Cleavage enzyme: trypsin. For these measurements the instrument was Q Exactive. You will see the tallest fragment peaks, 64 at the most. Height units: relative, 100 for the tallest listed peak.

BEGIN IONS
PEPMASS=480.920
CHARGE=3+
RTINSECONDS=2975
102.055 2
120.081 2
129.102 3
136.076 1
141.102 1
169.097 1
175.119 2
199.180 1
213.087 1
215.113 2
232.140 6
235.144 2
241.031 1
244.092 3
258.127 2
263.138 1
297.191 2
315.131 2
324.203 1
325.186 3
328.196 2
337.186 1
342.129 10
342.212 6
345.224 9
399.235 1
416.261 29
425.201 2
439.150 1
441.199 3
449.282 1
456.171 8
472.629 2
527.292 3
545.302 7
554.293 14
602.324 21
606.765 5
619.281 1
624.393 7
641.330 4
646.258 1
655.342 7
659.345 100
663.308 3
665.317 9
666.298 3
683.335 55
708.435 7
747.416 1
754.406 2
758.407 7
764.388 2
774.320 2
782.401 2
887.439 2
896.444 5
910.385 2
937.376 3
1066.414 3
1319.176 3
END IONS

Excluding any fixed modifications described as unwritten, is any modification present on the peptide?
None.

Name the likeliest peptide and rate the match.
#1 KVNPDEVGGEALGR - almost certain

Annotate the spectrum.
102.055: immonium E
175.119: y1
213.087: int. PD
215.113: y2-NH3
232.140: y2
244.092: int. GGE
315.131: int. GGEA
324.203: b3-H2O
325.186: b3-NH3
328.196: y3-NH3
342.129: int. PDE
342.212: b3
345.224: y3
399.235: y4-NH3
416.261: y4
441.199: int. PDEV
456.171: int. NPDE
527.292: y5-H2O
545.302: y5
554.293: b5
602.324: y6
641.330: y7-H2O
655.342: a6
659.345: y7
665.317: b6-H2O
683.335: b6
754.406: a7
758.407: y8
764.388: b7-H2O
782.401: b7
896.444: b9

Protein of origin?
Hemoglobin subunit beta-2 (Hbb-b2, P02089), residues 18 to 31; the same sequence is also encoded elsewhere (other genes: 1).

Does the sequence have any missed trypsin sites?
The missed-cleavage count is 1, with no cut after K1.

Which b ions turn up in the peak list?
b3, b5, b6, b7 and b9.

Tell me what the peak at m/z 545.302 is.
That peak, m/z 545.302, is y5: the last 5 residues (EALGR), charge 1+.